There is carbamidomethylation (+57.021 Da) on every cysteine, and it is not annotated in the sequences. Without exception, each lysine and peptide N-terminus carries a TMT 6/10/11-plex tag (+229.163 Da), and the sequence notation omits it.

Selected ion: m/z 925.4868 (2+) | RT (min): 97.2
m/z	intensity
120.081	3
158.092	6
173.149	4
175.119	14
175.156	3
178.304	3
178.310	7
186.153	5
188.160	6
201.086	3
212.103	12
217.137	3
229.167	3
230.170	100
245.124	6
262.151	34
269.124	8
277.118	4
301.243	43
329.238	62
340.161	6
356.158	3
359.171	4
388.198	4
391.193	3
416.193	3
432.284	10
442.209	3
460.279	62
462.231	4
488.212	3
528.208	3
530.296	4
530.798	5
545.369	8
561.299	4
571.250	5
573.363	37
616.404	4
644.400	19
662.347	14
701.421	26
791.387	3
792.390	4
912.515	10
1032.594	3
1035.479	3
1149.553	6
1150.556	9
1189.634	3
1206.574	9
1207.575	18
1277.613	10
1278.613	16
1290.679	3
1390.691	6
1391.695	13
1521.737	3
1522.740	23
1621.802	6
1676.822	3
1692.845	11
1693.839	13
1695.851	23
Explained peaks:
  175.119 y1
  262.151 y2
  391.193 y3
  462.231 y4
  561.299 y5
  662.347 y6
  791.387 y7
  1149.553 y10
  1206.574 y11
  1277.613 y12
  1390.691 y13
  1521.737 y14
  329.238 b1
  460.279 b2
  573.363 b3
  644.400 b4
  701.421 b5
  912.515 b7
  158.092 y1-NH3
  245.124 y2-NH3
  1035.479 y9-NH3
  301.243 a1
  432.284 a2
  545.369 a3
  616.404 a4
  201.086 AE internal
  212.103 PN internal
  269.124 GPN internal
  277.118 FE internal
  340.161 AGPN internal
  359.171 PNF internal
  416.193 GPNF internal
  488.212 PNFE internal
  120.081 imm(F)
  230.170 tag ion
ID: VMLAGPNFETVAESR (confident)
PTMs: only the fixed ones | Chemical formula: C78[13C]4H133N20[15N]O25S | Intensity explained: 73% | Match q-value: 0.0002 | Peptide ends: one end was not made by the enzyme | Order not shown by the fragments: P6-N7

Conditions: The biological material was derived from Mus musculus. Sample details: material: jejunal tissue. Peptides were produced with trypsin as the protease. Acquisition: HCD on Orbitrap Fusion Lumos.